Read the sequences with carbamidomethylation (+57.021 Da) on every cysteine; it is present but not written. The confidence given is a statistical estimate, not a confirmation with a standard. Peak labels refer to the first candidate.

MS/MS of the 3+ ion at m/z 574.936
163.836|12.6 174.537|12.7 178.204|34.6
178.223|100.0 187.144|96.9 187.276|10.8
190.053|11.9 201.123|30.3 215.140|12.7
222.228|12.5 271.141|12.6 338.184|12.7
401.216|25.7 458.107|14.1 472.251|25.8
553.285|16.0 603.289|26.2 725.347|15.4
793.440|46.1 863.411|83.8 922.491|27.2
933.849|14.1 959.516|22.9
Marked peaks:
- 401.216: y3
- 472.251: y4
- 603.289: y5
- 863.411: y7
- 553.285: y8(2+)
- 215.140: b2
- 187.144: a2
Match: TIDAGCK[+114.0429]PYMAPER - 0.90
PTMs: a diglycine remnant of ubiquitin on K7; Molecular formula: C72H115N21O24S2; Theoretical neutral mass: 1721.7865 Da; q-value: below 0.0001; From protein: Dual specificity mitogen-activated protein kinase kinase 6 (MAP2K6, P52564); Position in protein: 211-224; Protein's organism: Homo sapiens; Neutral mass: 1721.786 Da; Order not fixed by the main ion series: T1-I2, D3-C6, P8-Y9, P12-R14

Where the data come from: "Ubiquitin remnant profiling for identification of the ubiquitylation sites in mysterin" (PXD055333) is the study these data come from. Source species: Homo sapiens. The sample: strain: HEK293T; material: cells; genotype: mysterin RING finger mutant (H4014N) overexpression; extract: K-ε-GG ubiquitin remnant peptide enrichment. The protease here was trypsin. MS/MS on Orbitrap Fusion Lumos, fragmentation by HCD.